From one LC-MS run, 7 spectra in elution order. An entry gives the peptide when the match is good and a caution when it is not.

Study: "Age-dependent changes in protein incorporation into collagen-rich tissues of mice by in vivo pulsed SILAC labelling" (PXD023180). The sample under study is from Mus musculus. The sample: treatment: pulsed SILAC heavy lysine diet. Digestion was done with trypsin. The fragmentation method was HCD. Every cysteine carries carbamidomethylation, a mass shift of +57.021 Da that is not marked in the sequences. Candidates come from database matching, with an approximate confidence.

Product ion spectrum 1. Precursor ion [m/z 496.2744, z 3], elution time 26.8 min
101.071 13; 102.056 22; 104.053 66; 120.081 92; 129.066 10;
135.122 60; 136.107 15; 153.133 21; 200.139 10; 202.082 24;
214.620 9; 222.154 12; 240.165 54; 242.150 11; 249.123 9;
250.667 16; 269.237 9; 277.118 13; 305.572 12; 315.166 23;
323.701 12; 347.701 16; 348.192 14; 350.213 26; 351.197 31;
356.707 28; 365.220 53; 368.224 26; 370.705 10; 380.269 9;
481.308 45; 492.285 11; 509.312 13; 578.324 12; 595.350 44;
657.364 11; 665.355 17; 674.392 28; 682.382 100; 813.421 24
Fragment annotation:
  682.382 y6
  120.081 imm(F)
  104.053 imm(M)
  135.122 b2++
  240.165 y2
  481.308 y4
  595.350 y5
  351.197 y3-NH3
  674.392 b5
  368.224 y3
  350.213 y3-H2O
  202.082 internal SN
  813.421 y7
  315.166 internal SNL
  102.056 imm(E)
  153.133 y1
  665.355 y6-NH3
  136.107 y1-NH3
  277.118 internal EF
  101.071 imm(Q)
  578.324 y5-NH3
  222.154 y2-H2O
  242.150 internal LQ
  657.364 b5-NH3
  269.237 b2
  249.123 internal EF-CO
  380.269 b3-H2O
First choice: K[Label:13C(6)]K[Label:13C(6)]EFEMSNLQSK[Label:13C(6)] - secure
Theoretical neutral mass: 1485.7996 Da | Precursor error: +1.2 ppm | Bonds covered: 8 of 11 | Measured neutral mass: 1485.801 Da

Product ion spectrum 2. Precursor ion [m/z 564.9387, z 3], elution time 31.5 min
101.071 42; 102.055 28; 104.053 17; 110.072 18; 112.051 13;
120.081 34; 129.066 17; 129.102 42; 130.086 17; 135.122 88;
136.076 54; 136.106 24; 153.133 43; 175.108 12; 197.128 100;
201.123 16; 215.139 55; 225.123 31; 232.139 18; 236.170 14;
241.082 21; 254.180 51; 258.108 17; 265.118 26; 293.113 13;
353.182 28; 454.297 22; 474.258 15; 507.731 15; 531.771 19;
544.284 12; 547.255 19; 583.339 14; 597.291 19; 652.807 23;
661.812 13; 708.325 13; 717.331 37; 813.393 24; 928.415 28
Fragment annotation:
  135.122 y1-H2O
  215.139 a2
  254.180 y2
  153.133 y1
  101.071 imm(Q)
  717.331 y12-NH3++
  225.123 b2-H2O
  353.182 b3-H2O
  102.055 a1
  136.106 y1-NH3
  813.393 y7
  652.807 y11-H2O++
  454.297 y4
  531.771 y9++
  597.291 y10++
  104.053 imm(M)
  258.108 internal QE
  201.123 internal SL
  474.258 y8++
  583.339 y5
  236.170 y2-H2O
  661.812 y11++
First choice: ELQEMDK[Label:13C(6)]DDESLTK[Label:13C(6)] - secure
Theoretical neutral mass: 1691.7963 Da | Precursor error: -1.2 ppm | Bonds covered: 9 of 13 | From protein: Rho GDP-dissociation inhibitor 2 (Arhgdib, Q61599) | Species: Mus musculus | Measured neutral mass: 1691.794 Da

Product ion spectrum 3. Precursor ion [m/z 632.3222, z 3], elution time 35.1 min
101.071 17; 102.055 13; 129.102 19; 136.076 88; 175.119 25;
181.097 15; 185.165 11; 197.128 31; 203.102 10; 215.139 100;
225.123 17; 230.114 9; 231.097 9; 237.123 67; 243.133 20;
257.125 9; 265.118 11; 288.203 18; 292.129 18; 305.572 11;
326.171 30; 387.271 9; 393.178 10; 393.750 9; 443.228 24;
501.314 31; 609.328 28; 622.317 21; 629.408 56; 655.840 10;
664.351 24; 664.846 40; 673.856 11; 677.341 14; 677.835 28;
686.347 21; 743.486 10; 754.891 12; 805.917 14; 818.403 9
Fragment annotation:
  215.139 a2
  136.076 imm(Y)
  237.123 internal TY-CO
  629.408 y5
  501.314 y4
  326.171 b3-H2O
  175.119 y1
  622.317 y10-NH3++
  686.347 y11-NH3++
  243.133 b2
  288.203 y2
  292.129 internal YQ
  225.123 b2-H2O
  101.071 imm(Q)
  102.055 a1
  265.118 internal TY
  203.102 internal TE-CO
  393.178 internal TYQ
  393.750 y6++
  387.271 y3
  818.403 y13-NH3++
  231.097 internal TE
  230.114 internal QT
First choice: ELTYQTEEDR[Deamidated]KNVLR - probable
Theoretical neutral mass: 1893.9432 Da | Precursor error: +0.8 ppm | Bonds covered: 7 of 14 | Measured neutral mass: 1893.945 Da

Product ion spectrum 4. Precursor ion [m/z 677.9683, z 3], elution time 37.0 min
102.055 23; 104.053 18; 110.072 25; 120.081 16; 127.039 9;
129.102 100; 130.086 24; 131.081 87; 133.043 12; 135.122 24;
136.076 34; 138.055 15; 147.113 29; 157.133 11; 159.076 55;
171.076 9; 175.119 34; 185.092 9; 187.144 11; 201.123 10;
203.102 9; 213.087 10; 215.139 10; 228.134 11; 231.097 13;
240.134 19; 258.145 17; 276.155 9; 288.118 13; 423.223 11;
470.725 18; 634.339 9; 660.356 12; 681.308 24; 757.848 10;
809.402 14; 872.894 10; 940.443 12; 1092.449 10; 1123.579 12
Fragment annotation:
  129.102 y1-H2O
  131.081 a2
  159.076 b2
  147.113 y1
  130.086 y1-NH3
  681.308 y5
  102.055 imm(E)
  104.053 imm(M)
  470.725 y7++
  258.145 y2-H2O
  120.081 imm(F)
  809.402 y6
  231.097 internal ET
  288.118 b3
  940.443 y7
  423.223 y3
  213.087 internal ET-H2O
  872.894 y14++
  757.848 y12++
  1092.449 b10
  203.102 internal ET-CO
  276.155 y2
First choice: SAETEKEMAN[Deamidated]MKEEFEK - probable
Theoretical neutral mass: 2030.8813 Da | Precursor error: +0.9 ppm | Bonds covered: 9 of 16 | From protein: Myosin-1 (Myh1, Q5SX40) | Species: Mus musculus | Measured neutral mass: 2030.883 Da

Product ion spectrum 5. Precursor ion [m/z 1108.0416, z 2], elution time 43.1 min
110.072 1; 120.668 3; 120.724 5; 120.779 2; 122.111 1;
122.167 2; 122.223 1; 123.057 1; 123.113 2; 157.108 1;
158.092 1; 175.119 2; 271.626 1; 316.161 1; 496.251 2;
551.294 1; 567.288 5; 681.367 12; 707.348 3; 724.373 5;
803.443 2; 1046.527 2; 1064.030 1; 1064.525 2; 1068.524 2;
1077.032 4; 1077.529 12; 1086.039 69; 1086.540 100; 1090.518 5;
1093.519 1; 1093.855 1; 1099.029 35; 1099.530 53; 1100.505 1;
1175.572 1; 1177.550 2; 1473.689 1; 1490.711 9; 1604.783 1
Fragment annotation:
  1490.711 b13
  567.288 y5
  175.119 y1
  803.443 b7
  496.251 y4
  1046.527 b9
  1175.572 b10
  157.108 y1-H2O
  316.161 y3-NH3
  158.092 y1-NH3
  1473.689 b13-NH3
First choice: RIGIFSENEEVTDRAYTGR selected as M+2 - probable
Theoretical neutral mass: 2212.0873 Da | Bonds covered: 7 of 18 | From protein: Sarcoplasmic/endoplasmic reticulum calcium ATPase 1 (Atp2a1, Q8R429) | Species: Mus musculus | Measured neutral mass: 2214.069 Da (M+2 peak)

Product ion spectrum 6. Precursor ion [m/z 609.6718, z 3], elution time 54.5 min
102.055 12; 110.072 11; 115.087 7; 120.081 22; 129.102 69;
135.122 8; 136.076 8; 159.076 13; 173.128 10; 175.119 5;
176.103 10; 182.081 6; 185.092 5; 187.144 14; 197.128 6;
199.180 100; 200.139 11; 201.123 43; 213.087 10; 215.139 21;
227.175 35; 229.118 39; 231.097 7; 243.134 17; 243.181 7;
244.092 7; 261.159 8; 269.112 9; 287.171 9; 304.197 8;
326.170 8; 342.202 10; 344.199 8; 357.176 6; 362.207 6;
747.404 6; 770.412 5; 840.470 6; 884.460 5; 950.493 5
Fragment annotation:
  199.180 a2
  227.175 b2
  120.081 imm(F)
  159.076 y1-NH3
  102.055 imm(E)
  110.072 imm(H)
  176.103 y1
  287.171 y2-NH3
  326.170 y5++
  304.197 y2
  357.176 internal IDQ
  747.404 y6-NH3
  884.460 y7-NH3
First choice: LLETIDQLHLEFAKR[Deamidated] - uncertain
Measured neutral mass: 1825.994 Da

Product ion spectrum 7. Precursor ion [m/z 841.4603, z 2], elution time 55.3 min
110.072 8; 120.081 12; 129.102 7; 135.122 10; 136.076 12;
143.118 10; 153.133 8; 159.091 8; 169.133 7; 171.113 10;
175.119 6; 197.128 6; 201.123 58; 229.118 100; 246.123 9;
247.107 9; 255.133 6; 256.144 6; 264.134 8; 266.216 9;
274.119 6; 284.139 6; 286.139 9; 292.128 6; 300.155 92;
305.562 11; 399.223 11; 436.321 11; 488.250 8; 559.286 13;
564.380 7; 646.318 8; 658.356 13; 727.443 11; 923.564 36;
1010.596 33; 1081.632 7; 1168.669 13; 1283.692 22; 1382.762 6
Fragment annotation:
  229.118 b2
  300.155 b3
  201.123 a2
  923.564 y8
  1010.596 y9
  1283.692 y12
  658.356 internal PVYQAV
  1168.669 y11
  559.286 internal PVYQA
  136.076 imm(Y)
  436.321 y4
  399.223 b4
  727.443 y6
  171.113 internal AV
  135.122 y1-H2O
  143.118 internal AV-CO
  286.139 internal AVD
  266.216 y2
  264.134 internal YQ-CO
  153.133 y1
  488.250 internal PVYQ
  169.133 internal PV-CO
  1081.632 y10
  564.380 y5
  197.128 internal PV
  1382.762 y13
  292.128 internal YQ
First choice: DLAVDSASPVYQAVIK[Label:13C(6)] - secure
Theoretical neutral mass: 1680.9030 Da | Precursor error: +1.8 ppm | Bonds covered: 12 of 15 | From protein: LIM domain-binding protein 3 (Ldb3, Q9JKS4) | Species: Mus musculus | Measured neutral mass: 1680.906 Da